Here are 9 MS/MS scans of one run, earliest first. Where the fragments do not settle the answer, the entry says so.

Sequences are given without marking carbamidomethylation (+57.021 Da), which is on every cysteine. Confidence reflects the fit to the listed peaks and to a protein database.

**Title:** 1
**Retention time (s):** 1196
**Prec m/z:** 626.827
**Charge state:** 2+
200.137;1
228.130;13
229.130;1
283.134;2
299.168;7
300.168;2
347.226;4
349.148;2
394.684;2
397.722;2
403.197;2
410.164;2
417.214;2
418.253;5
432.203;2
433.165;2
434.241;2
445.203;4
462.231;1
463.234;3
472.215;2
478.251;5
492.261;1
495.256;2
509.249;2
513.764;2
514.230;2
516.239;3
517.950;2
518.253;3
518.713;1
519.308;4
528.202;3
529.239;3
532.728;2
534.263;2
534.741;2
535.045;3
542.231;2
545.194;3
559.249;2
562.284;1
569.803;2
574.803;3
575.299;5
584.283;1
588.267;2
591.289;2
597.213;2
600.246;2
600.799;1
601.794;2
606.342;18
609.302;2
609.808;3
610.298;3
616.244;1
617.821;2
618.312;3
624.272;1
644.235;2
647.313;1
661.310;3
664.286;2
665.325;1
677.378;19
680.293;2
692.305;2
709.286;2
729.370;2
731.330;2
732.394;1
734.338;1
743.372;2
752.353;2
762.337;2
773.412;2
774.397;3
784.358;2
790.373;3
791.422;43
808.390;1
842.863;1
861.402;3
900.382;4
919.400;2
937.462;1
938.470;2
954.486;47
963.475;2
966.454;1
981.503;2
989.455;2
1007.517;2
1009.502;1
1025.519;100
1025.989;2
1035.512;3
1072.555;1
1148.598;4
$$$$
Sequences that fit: {"NIAYNASTATVK": "confident"}
Modifications: none; Elemental formula: C54H89N15O19; Theoretical neutral mass: 1251.6459 Da; Bonds covered: 8 of 11; Residues whose order the peaks leave open: T8-A9, T10-K12
Assigned peaks: 347.226 y3; 519.308 y5; 606.342 y6; 677.378 y7; 791.422 y8; 954.486 y9; 1025.519 y10; 569.803 y11++; 228.130 b2; 299.168 b3; 462.231 b4; 647.313 b6; 734.338 b7; 773.412 y8-H2O; 774.397 y8-NH3; 937.462 y9-NH3; 1007.517 y10-H2O; 445.203 b4-NH3; 559.249 b5-NH3; 989.455 b10-H2O; 200.137 a2; 617.821 parent-H2O++; 618.312 parent-NH3++; 349.148 int. AYN; 938.470 y9-NH3 isotope

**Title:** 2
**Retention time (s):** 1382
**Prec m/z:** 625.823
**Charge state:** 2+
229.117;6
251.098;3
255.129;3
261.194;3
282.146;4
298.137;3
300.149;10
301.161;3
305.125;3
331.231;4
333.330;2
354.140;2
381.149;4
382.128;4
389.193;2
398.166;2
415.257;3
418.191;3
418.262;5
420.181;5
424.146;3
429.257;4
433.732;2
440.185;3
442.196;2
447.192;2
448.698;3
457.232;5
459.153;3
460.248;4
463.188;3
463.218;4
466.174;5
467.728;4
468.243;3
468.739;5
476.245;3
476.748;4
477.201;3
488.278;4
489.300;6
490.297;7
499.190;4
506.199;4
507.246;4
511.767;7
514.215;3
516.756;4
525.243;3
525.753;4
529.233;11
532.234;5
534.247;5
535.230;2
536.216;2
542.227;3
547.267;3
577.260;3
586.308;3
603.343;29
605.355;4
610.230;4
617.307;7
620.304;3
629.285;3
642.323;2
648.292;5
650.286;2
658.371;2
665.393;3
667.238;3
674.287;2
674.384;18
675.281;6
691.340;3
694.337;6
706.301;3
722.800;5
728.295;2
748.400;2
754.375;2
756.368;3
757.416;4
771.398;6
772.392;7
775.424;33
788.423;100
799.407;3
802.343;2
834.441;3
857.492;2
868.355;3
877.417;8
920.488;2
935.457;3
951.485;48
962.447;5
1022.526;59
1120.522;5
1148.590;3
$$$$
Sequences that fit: {"DIAYNANASAIK": "confident"}
Modifications: none; Elemental formula: C54H87N15O19; Theoretical neutral mass: 1249.6303 Da; Bonds covered: 8 of 11; Residues whose order the peaks leave open: D1-I2, A10-K12
Assigned peaks: 331.231 y3; 418.262 y4; 489.300 y5; 603.343 y6; 674.384 y7; 788.423 y8; 951.485 y9; 476.245 y9++; 1022.526 y10; 511.767 y10++; 229.117 b2; 463.218 b4; 577.260 b5; 648.292 b6; 771.398 y8-NH3; 467.728 y9-NH3++; 282.146 b3-H2O; 620.304 a6; 617.307 parent-NH3++

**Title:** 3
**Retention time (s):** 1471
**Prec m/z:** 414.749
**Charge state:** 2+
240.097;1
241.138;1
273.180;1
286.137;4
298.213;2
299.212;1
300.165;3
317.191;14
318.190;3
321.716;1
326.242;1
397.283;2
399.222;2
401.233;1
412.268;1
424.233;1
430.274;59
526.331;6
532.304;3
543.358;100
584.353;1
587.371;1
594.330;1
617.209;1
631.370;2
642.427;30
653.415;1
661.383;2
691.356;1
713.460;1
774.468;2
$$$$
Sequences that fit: {"DAVLIAAR": "confident"}
Modifications: none; Elemental formula: C36H65N11O11; Theoretical neutral mass: 827.4865 Da; Bonds covered: 5 of 7; Residues whose order the peaks leave open: A6-R8
Assigned peaks: 317.191 y3; 430.274 y4; 543.358 y5; 642.427 y6; 321.716 y6++; 713.460 y7; 286.137 b3; 399.222 b4; 300.165 y3-NH3; 526.331 y5-NH3; 298.213 int. LIA; 326.242 int. VLI

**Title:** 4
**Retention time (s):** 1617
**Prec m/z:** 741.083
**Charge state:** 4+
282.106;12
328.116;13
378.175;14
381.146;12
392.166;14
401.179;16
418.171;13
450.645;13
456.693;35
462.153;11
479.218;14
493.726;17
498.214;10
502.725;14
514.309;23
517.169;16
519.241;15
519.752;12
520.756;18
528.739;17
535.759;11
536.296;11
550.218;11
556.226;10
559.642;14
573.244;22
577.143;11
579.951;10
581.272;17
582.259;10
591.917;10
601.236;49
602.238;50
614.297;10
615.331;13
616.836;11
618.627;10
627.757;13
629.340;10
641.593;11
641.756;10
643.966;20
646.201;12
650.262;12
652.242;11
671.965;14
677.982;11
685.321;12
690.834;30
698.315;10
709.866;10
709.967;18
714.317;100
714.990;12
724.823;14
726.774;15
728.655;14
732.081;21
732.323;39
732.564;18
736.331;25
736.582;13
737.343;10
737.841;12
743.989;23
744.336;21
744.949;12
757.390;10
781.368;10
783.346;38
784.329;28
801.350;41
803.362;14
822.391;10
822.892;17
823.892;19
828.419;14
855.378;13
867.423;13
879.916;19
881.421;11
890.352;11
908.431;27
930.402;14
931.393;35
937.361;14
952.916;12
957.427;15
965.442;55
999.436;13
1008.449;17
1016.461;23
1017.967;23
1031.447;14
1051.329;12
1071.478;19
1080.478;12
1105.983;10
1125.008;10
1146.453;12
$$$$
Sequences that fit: {"NHEGYLSETDGNYTYM[Oxidation]LQAQDPNRK at M+1": "fairly confident"}
Modifications: oxidation on M16; Elemental formula: C125H186N36O46S; Theoretical neutral mass: 2959.3043 Da; Bonds covered: 13 of 24; Residues whose order the peaks leave open: N1-E3, G4-Y5, Y13-Q18, P22-K25
Assigned peaks: 514.309 y4; 629.340 y5; 757.390 y6; 828.419 y7; 822.391 y13++; 965.442 y16++; 643.966 y16+++; 1080.478 y18++; 381.146 b3; 601.236 b5; 714.317 b6; 801.350 b7; 401.179 b7++; 930.402 b8; 1031.447 b9; 1146.453 b10; 602.238 b11++; 1071.478 y18-H2O++; 783.346 b7-H2O; 784.329 b7-NH3; 456.693 b8-H2O++; 650.262 b12-H2O++; 937.361 b16-H2O++; 736.331 parent-H2O++++; 736.582 parent-NH3++++; 822.892 y13++ isotope

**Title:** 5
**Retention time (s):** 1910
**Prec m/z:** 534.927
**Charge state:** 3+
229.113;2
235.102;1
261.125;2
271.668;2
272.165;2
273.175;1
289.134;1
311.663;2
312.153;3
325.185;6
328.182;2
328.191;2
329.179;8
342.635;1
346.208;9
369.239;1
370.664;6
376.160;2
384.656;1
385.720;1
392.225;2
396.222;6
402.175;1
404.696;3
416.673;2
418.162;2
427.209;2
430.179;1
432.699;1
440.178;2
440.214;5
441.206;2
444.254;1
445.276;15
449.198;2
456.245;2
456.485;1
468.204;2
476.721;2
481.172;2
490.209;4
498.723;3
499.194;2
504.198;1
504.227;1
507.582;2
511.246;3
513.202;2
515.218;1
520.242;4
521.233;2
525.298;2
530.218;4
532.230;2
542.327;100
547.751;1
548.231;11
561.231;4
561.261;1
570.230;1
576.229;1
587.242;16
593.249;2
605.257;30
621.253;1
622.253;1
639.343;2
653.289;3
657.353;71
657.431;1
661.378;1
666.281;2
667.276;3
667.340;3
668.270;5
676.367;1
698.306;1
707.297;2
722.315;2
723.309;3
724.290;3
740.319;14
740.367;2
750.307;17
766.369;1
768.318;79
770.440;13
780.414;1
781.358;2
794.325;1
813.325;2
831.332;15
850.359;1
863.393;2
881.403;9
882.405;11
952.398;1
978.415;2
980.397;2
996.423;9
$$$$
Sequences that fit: {"DTM[Oxidation]FTGYLDPVQAK at M+1": "tentative"}
Assigned peaks: 346.208 y3; 445.276 y4; 542.327 y5; 271.668 y5++; 657.353 y6; 329.179 y6++; 770.440 y7; 385.720 y7++; 525.298 y5-NH3; 639.343 y6-H2O; 548.231 b5-CH4SO; 605.257 b6-CH4SO; 768.318 b7-CH4SO; 881.403 b8-CH4SO; 996.423 b9-CH4SO; 312.153 int. DPV; 325.185 int. PVQ; 396.222 int. PVQA; 440.214 int. DPVQ; 449.198 int. GYLD; 882.405 b8-CH4SO isotope

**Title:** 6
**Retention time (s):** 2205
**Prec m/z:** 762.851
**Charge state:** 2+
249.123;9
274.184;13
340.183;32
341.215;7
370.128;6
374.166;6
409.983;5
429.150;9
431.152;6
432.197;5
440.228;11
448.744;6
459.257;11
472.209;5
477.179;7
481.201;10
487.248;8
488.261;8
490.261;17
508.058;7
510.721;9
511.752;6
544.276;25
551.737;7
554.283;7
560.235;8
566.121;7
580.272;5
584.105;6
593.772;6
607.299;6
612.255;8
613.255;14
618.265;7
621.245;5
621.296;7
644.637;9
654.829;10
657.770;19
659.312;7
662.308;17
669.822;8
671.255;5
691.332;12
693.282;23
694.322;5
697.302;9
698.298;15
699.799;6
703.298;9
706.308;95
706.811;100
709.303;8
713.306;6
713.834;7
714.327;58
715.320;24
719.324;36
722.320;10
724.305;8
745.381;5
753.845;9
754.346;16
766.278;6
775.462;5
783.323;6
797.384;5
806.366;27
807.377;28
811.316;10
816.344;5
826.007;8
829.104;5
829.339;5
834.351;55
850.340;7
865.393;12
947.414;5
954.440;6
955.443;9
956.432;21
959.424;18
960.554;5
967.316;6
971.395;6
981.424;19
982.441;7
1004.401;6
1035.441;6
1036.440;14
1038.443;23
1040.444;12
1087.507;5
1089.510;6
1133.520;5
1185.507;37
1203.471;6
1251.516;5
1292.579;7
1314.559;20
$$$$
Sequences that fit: {"LPEFGFDGGDSEVR": "confident"}
Modifications: none; Elemental formula: C67H97N17O24; Theoretical neutral mass: 1523.6892 Da; Bonds covered: 10 of 13; Residues whose order the peaks leave open: G9-D10, S11-E12, V13-R14
Assigned peaks: 274.184 y2; 490.261 y4; 662.308 y6; 719.324 y7; 834.351 y8; 981.424 y9; 1038.443 y10; 1185.507 y11; 1314.559 y12; 657.770 y12++; 706.308 y13++; 340.183 b3; 487.248 b4; 544.276 b5; 691.332 b6; 806.366 b7; 1035.441 b10; 1251.516 b12; 816.344 y8-H2O; 510.721 y10-H2O++; 697.302 y13-H2O++; 459.257 a4; 753.845 parent-H2O++; 754.346 parent-NH3++; 374.166 int. PEF; 693.282 int. PEFGFD; 706.811 y13++ isotope

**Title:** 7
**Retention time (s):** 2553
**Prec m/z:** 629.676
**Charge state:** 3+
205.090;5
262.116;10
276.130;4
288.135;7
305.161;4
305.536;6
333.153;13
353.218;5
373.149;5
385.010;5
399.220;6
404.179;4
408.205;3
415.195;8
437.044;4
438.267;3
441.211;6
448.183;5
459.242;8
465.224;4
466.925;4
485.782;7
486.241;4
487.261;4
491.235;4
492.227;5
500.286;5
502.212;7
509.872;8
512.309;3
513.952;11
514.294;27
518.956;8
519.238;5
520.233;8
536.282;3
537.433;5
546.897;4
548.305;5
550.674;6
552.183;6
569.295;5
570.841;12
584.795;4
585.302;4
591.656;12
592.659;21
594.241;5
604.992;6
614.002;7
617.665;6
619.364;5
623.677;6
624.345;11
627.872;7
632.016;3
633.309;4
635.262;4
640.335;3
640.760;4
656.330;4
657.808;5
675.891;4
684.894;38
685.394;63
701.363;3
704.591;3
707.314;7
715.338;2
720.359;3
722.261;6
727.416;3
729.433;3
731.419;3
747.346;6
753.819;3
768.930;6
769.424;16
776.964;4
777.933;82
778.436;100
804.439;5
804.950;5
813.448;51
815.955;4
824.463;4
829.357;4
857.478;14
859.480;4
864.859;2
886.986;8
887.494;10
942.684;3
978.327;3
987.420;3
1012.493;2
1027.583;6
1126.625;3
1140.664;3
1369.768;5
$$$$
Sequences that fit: no confident match

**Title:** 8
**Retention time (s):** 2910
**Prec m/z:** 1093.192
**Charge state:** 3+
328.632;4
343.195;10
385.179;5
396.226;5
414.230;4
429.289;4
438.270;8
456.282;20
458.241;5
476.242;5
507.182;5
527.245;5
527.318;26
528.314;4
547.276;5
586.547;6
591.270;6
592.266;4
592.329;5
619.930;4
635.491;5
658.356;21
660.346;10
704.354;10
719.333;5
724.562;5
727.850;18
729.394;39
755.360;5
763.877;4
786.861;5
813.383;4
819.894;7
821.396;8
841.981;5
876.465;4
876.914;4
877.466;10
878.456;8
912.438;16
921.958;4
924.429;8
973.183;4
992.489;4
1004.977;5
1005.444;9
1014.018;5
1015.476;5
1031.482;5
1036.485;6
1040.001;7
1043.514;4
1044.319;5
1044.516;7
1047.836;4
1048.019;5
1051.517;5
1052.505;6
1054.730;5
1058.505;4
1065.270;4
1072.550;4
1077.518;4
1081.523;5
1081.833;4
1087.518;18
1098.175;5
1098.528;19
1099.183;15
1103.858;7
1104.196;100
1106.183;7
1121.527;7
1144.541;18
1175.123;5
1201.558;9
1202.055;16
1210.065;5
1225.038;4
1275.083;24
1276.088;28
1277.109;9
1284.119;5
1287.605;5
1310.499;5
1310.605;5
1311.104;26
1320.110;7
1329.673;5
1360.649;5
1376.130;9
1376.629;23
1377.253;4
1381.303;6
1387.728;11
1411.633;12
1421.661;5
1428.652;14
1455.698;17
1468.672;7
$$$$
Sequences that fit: {"VATAIAMAFDN[Ammonia-loss]AALHGTNAPSAFQGYLDQSNK": "doubtful", "VATAIAMAFDNAALHGTN[Ammonia-loss]APSAFQGYLDQSNK": "doubtful"}
Positional isomers that this scan does not fully resolve.
Assigned peaks, taking the likeliest candidate: 476.242 y4; 591.270 y5; 704.354 y6; 924.429 y8; 1052.505 y9; 727.850 y13++; 1201.558 y23++; 1275.083 y24++; 1310.605 y25++; 1376.130 y26++; 1411.633 y27++; 1036.485 y30+++; 343.195 b4; 456.282 b5; 527.318 b6; 658.356 b7; 729.394 b8; 876.465 b9; 819.894 b17++; 876.914 b18++; 912.438 b19++; 1040.001 b22++; 1287.605 b26++; 458.241 y4-H2O; 719.333 y13-NH3++; 1015.476 y19-H2O++; 1051.517 y20-NH3++; 438.270 b5-H2O; 1031.482 b22-NH3++; 1087.518 parent-NH3+++; 1202.055 y23++ isotope; 1376.629 y26++ isotope

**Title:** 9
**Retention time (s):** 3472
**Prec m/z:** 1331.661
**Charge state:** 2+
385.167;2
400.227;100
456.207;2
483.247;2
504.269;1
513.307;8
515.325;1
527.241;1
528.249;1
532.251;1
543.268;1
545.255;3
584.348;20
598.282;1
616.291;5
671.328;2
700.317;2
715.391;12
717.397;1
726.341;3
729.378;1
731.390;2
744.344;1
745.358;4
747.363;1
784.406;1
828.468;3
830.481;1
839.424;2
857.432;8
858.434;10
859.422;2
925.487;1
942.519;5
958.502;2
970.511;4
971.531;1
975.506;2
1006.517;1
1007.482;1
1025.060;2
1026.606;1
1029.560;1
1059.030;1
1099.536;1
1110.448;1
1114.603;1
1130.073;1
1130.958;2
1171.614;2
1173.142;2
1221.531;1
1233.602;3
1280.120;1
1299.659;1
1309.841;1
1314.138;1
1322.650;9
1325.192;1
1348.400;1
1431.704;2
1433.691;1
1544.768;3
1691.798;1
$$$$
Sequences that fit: {"SVTDAAAQILM[Oxidation]NMQGTANLMAIPQR at M+1": "fairly confident"}
Modifications: oxidation on M11; Elemental formula: C110H189N33O37S3; Theoretical neutral mass: 2660.3084 Da; Bonds covered: 16 of 24; Residues whose order the peaks leave open: S1-D4, N12-M13, T16-A17, P23-R25
Assigned peaks: 400.227 y3; 513.307 y4; 584.348 y5; 715.391 y6; 828.468 y7; 942.519 y8; 1114.603 y10; 1171.614 y11; 1299.659 y12; 1544.768 y14; 1691.798 y15; 1059.030 y19++; 1130.073 y21++; 545.255 b6; 616.291 b7; 744.344 b8; 857.432 b9; 970.511 b10; 925.487 y8-NH3; 385.167 b4-H2O; 456.207 b5-H2O; 527.241 b6-H2O; 598.282 b7-H2O; 726.341 b8-H2O; 839.424 b9-H2O; 1099.536 b11-H2O; 1322.650 parent-NH3++; 528.249 b6-H2O isotope; 858.434 b9 isotope

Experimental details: Source species: Mycobacterium phage Bxb1. Highly purified mycobacteriophage Bxb1 particles were digested to identify the proteins associated with the phage particle. A single run of purified phage particles was analysed. Pelleted phage particles lysed in 5% SDS/TEAB, S-trap trypsin digestion, desalting; nanoElute 2 with Aurora C18 column, 60 min gradient, timsTOF Pro 2 DDA-PASEF. Sample details: material: purified phage particles; extract: SDS lysate, S-trap tryptic digest. Proteins were cut into peptides with trypsin. Instrument for these spectra: timsTOF Pro 2.